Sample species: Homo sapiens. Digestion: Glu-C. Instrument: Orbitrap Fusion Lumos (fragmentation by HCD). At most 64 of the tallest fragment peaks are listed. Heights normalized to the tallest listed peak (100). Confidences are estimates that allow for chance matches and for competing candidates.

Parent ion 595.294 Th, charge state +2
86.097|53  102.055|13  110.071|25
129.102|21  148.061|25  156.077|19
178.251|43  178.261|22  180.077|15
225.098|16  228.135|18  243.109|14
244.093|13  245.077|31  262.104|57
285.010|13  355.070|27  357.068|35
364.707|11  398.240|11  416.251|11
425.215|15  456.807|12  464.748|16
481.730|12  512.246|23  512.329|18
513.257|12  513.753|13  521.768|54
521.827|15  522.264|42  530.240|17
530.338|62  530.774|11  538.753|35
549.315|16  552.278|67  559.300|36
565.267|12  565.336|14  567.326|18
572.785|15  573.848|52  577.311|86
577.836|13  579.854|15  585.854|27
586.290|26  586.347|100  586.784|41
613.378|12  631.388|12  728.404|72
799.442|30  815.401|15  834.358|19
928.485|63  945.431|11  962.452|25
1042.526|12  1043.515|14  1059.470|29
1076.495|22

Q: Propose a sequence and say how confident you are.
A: INKRTN(deam)AENE (99%)

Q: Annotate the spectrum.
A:
| m/z | ion |
|---|---|
| 148.061 | y1 |
| 262.104 | y2 |
| 834.358 | y7 |
| 962.452 | y8 |
| 481.730 | y8^2 |
| 1076.495 | y9 |
| 538.753 | y9^2 |
| 228.135 | b2 |
| 512.329 | b4 |
| 613.378 | b5 |
| 728.404 | b6 |
| 364.707 | b6^2 |
| 799.442 | b7 |
| 928.485 | b8 |
| 464.748 | b8^2 |
| 1042.526 | b9 |
| 521.768 | b9^2 |
| 244.093 | y2-18 |
| 245.077 | y2-17 |
| 945.431 | y8-17 |
| 1059.470 | y9-17 |
| 530.240 | y9-17^2 |
| 513.257 | b9-17^2 |
| 586.290 | precursor-18^2 |
| 586.784 | precursor-17^2 |
| 86.097 | imm(L/I) |
| 102.055 | imm(E) |

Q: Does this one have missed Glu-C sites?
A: 1, located after E8.

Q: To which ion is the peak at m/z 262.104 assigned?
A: m/z: 262.104 | Ion: y2 | Description: the last 2 residues (NE), charge 1+